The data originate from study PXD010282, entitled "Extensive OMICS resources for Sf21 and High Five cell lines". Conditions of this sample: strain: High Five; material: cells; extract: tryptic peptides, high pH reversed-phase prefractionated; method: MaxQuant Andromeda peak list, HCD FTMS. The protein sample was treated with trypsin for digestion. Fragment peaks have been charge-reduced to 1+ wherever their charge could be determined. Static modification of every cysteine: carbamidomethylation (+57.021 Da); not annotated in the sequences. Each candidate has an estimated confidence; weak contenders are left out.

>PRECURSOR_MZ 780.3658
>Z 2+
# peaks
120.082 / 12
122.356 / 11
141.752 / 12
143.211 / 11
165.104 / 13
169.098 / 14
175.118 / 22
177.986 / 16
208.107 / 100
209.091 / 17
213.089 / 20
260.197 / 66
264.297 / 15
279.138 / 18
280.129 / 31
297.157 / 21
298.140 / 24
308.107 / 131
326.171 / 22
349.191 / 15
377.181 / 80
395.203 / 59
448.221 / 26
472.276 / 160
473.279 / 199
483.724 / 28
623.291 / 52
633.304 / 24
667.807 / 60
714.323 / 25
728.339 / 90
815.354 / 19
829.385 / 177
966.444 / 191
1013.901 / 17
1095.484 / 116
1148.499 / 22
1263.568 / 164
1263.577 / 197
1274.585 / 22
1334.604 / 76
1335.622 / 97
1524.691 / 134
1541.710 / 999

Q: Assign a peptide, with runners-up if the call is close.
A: {"QPAPAEHTGFEYGR": "confident, 99%"}

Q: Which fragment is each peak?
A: 175.118 y(1)+; 395.203 y(3)+; 728.339 y(6)+; 829.385 y(7)+; 966.444 y(8)+; 483.724 y(8)++; 1095.484 y(9)+; 1263.577 y(11)+; 1334.604 y(12)+; 667.807 y(12)++; 297.157 b(3)+; 623.291 y(11)-H2O++; 208.107 b(2)-H2O+; 209.091 b(2)-NH3+; 280.129 b(3)-NH3+; 377.181 b(4)-NH3+; 448.221 b(5)-NH3+; 714.323 b(7)-NH3+; 815.354 b(8)-NH3+; 1148.499 b(11)-NH3+; 298.140 int PAE; 120.082 Imm-F

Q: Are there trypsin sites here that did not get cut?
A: None.